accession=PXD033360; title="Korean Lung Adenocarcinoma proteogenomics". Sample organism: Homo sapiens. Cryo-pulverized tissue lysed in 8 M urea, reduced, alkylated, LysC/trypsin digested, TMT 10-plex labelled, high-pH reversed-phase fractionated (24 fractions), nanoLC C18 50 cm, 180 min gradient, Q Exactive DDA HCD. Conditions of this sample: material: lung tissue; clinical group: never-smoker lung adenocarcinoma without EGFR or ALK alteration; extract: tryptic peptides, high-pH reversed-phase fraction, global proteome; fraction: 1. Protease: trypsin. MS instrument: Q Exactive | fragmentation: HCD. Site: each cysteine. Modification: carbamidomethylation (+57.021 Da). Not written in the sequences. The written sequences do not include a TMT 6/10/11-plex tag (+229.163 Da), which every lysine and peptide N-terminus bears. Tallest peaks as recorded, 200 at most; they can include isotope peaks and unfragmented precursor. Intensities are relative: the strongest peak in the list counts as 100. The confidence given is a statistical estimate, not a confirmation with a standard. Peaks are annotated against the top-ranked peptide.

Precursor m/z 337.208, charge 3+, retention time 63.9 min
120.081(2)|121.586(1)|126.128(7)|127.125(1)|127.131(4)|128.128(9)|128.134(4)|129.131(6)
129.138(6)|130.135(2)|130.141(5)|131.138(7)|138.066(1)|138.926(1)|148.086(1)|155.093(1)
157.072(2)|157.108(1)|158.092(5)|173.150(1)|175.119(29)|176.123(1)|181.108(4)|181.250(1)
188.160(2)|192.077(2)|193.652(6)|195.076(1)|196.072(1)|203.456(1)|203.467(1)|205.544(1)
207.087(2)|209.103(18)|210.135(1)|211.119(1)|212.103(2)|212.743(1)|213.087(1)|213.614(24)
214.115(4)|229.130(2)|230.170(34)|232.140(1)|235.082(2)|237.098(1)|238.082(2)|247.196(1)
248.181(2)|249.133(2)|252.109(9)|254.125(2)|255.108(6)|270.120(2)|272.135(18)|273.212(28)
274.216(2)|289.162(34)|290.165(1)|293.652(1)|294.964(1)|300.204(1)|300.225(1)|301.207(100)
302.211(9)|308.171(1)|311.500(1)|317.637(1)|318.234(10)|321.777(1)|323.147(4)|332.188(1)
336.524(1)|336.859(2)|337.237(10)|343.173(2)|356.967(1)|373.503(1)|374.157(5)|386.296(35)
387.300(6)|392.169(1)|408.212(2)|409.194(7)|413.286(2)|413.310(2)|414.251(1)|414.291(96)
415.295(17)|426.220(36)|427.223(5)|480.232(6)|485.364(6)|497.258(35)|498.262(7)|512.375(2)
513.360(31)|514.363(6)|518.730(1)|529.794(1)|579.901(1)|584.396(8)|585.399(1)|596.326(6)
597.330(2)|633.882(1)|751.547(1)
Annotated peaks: 126.128 is reporter; 127.125 is reporter; 127.131 is reporter; 128.128 is reporter; 128.134 is reporter; 129.131 is reporter; 129.138 is reporter; 130.135 is reporter; 130.141 is reporter; 131.138 is reporter; 157.108 is y1-H2O; 158.092 is y1-NH3; 175.119 is y1; 176.123 is y1 13C; 181.108 is internal AH-CO; 209.103 is internal AH; 213.614 is y3²⁺; 214.115 is y3²⁺ 13C; 230.170 is intact tag; 249.133 is y4²⁺; 252.109 is internal HN; 272.135 is y2-NH3; 273.212 is a1; 274.216 is a1 13C; 289.162 is y2; 290.165 is y2 13C; 301.207 is b1; 302.211 is b1 13C; 308.171 is internal VAH; 323.147 is internal AHN; 386.296 is a2; 387.300 is a2 13C; 408.212 is y3-H2O; 409.194 is y3-NH3; 414.291 is b2; 415.295 is b2 13C; 426.220 is y3; 427.223 is y3 13C; 480.232 is y4-NH3; 485.364 is a3; 497.258 is y4; 498.262 is y4 13C; 513.360 is b3; 514.363 is b3 13C; 584.396 is b4; 585.399 is b4 13C; 596.326 is y5; 597.330 is y5 13C
What it could be:
* AIVAHNR	confident, 99%
Calculated monoisotopic mass: 1008.6032 Da | Explained intensity: 87% | Bonds covered: 6 of 6 | Taxon: Homo sapiens